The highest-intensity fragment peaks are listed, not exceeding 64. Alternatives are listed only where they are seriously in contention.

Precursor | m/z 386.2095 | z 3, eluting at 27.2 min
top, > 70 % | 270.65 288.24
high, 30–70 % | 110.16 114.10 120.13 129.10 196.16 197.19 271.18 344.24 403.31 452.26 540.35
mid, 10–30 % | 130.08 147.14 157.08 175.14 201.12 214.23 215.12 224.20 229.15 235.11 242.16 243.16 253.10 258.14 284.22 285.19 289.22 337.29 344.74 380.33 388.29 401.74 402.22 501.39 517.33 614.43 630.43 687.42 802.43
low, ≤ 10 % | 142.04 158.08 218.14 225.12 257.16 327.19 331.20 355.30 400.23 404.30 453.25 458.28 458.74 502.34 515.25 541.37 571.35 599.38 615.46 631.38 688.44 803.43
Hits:
* QILDFHDLR, confident
Formula: C52H81N15O15
Calculated mass: 1155.6037 Da
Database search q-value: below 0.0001
From protein: Pre-mRNA processing ribonucleoprotein, binding domain protein (Nmar_1391, A9A3M5)
Location: 230-238
Organism: Nitrosopumilus maritimus
Neutral mass: 1155.607 Da
Stretches of unproven order: none
Peak labels: 288.24: y2, 270.65: y4++, 403.31: y3, 110.16: Imm-H, 344.24: y5++, 120.13: Imm-F, 452.26: b4-H2O, 540.35: y4, 175.14: y1, 224.20: b2-H2O, 687.42: y5, 802.43: y6, 401.74: y6++, 380.33: prec-H2O+++, 337.29: b3-H2O, 214.23: a2, 242.16: b2, 458.28: y7++, 355.30: b3, 803.43: y6 iso1, 453.25: b4-H2O iso1, 404.30: y3 iso1, 541.37: y4 iso1, 688.44: y5 iso1, 327.19: a3, 515.25: y8++, 599.38: b5-H2O

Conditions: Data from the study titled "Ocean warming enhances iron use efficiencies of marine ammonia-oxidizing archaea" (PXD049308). organism=Nitrosopumilus maritimus SCM1. The sample: strain: SCM1; material: whole cells; medium: trace metal clean medium with 1 mM ammonia. Cleavage enzyme: trypsin. Measured on Orbitrap Fusion. Low-resolution MS/MS; allow 0.5 m/z on fragment masses.